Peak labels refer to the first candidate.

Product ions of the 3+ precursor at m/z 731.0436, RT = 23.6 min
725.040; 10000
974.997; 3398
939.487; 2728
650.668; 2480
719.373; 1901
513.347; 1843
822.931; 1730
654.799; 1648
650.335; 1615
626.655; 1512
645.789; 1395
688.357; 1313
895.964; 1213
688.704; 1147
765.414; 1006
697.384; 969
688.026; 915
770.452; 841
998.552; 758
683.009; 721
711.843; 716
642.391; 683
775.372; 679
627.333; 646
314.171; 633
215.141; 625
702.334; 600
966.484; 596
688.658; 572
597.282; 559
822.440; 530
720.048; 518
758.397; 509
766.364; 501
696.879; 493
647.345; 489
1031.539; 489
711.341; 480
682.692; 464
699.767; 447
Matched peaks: 215.14 [a2] | 314.17 [b3] | 513.35 [y4] | 597.28 [b11(2+)] | 626.66 [y16(3+)] | 642.39 [y5] | 645.79 [b12-18(2+)] | 647.35 [y11(2+)] | 650.34 [y17(3+)] | 650.67 [y17(3+) iso1] | 654.80 [b12(2+)] | 688.03 [y18(3+)] | 688.36 [y12-17(2+)] | 696.88 [y12(2+)] | 702.33 [b13-18(2+)] | 711.34 [b13(2+)] | 711.84 [b13(2+) iso1] | 725.04 [prec-18(3+)] | 765.41 [y13(2+)] | 766.36 [b14-18(2+)] | 770.45 [y6] | 775.37 [b14(2+)] | 822.44 [y14(2+)] | 895.96 [y15(2+)] | 939.49 [y16(2+)] | 966.48 [y17-17(2+)] | 975.00 [y17(2+)] | 998.55 [y8] | 1031.54 [y18(2+)]
Putative IDs:
* ELASFNHVASHDLQEPLRK (99%)
Modifications: none; Elemental formula: C96H151N29O30; Mass error: -4.2 ppm; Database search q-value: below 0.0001

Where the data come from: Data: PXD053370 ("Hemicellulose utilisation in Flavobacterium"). Biological source: Flavobacterium sp. F52. Digest: trypsin. The instrument was Orbitrap Fusion.